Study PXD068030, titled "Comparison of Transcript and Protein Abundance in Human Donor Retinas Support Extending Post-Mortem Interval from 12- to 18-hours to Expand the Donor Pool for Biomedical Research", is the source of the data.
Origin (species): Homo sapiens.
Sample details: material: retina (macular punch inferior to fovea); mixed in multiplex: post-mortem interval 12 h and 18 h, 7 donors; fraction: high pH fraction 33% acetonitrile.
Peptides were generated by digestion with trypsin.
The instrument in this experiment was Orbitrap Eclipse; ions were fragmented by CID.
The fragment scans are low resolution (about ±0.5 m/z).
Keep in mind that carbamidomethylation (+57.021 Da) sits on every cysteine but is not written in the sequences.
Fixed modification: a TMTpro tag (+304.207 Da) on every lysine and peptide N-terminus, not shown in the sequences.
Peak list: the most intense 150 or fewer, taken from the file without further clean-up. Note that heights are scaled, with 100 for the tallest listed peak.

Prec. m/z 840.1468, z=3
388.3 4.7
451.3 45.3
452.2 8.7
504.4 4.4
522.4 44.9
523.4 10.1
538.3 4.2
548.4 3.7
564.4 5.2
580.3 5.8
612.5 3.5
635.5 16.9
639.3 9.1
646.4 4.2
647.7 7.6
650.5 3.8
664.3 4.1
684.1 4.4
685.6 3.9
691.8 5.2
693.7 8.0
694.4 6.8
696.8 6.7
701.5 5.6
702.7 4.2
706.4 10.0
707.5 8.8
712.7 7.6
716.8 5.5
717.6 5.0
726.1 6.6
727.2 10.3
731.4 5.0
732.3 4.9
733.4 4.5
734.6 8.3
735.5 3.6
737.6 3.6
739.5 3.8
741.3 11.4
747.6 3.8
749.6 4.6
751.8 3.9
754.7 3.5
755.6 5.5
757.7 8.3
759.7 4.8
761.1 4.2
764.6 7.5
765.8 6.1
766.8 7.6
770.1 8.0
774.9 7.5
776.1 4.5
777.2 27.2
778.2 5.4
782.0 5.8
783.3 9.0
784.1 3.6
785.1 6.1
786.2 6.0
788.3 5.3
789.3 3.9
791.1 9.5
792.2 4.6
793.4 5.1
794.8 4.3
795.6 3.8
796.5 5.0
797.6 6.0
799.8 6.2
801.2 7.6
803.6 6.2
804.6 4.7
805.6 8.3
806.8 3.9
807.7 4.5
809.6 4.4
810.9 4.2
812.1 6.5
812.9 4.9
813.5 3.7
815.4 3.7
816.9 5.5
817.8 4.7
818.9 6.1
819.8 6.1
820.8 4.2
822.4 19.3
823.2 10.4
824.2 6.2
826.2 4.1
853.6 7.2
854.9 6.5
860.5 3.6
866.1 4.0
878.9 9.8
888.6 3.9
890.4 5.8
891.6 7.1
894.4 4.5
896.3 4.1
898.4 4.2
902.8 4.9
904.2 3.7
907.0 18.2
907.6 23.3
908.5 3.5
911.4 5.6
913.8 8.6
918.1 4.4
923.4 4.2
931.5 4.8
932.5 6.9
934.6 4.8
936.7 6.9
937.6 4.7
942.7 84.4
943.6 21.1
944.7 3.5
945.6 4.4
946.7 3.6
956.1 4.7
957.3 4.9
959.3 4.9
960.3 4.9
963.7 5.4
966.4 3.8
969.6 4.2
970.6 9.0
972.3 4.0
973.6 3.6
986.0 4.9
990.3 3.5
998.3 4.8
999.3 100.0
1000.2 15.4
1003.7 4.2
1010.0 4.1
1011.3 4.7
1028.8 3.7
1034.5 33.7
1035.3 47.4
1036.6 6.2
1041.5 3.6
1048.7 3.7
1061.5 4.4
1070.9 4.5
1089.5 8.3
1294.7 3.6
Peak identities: b17(2+) = 999.3, b16(2+) = 942.7, y1 = 451.3, y2 = 522.4, b18(2+) = 1034.5, b13(2+) = 777.2, b15(2+) = 907.0, y3 = 635.5, y2 iso1 = 523.4, y4 = 706.4, y1 iso1 = 452.2, y5 = 853.6, b3 = 564.4, b11 = 1294.7
Candidate: ASTVSSVVSTAEEIFAIAK (fairly confident, 90%)
PTMs: only the fixed ones
Monoisotopic mass: 2517.4187 Da
Precursor mass error: -0.1 ppm
Explained intensity: 33%
Backbone bonds with an ion: 8 of 18
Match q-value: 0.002
Source protein: DNA polymerase kappa (POLK, Q9UBT6)
Position in protein: 471-489
Species: Homo sapiens
Residues whose order the peaks leave open: A1-T3, V4-A11